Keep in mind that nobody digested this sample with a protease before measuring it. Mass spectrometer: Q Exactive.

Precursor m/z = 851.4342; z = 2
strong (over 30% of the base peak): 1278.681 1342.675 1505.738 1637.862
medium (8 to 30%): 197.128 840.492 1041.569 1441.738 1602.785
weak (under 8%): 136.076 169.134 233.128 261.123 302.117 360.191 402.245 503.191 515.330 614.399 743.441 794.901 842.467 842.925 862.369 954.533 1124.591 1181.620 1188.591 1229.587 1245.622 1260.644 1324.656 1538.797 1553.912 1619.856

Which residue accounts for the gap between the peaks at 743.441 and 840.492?
The spacing of 97.051 matches proline (P), whose residue mass is 97.053.

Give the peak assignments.
immonium Y = 136.076 | a2 = 169.134 | b2 = 197.128 | PY-CO internal = 233.128 | PY internal = 261.123 | PGM[Oxidation] internal = 302.117 | b3 = 360.191 | y3 = 402.245 | PGM[Oxidation]SN internal = 503.191 | y4 = 515.330 | y5 = 614.399 | y6 = 743.441 | y7 = 840.492 | parent-NH3 2+ = 842.925 | b8 = 862.369 | y8 = 954.533 | y9 = 1041.569 | y11-CH4SO = 1181.620 | y11 = 1245.622 | y12-CH4SO = 1278.681 | y12-H2O = 1324.656 | y12 = 1342.675 | y13-CH4SO = 1441.738 | y13 = 1505.738 | y14-CH4SO = 1538.797 | y14 = 1602.785

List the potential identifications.
VPYPGM[Oxidation]SNPEVIRNL - confident, 99%

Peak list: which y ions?
y3, y4, y5, y6, y7, y8, y9, y11, y12, y13 and y14.

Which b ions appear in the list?
b2, b3 and b8.

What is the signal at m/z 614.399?
That peak, m/z 614.399, is y5: the last 5 residues (VIRNL), charge 1+.

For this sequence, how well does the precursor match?
Error -1.0 ppm vs. calculated m/z 851.4351.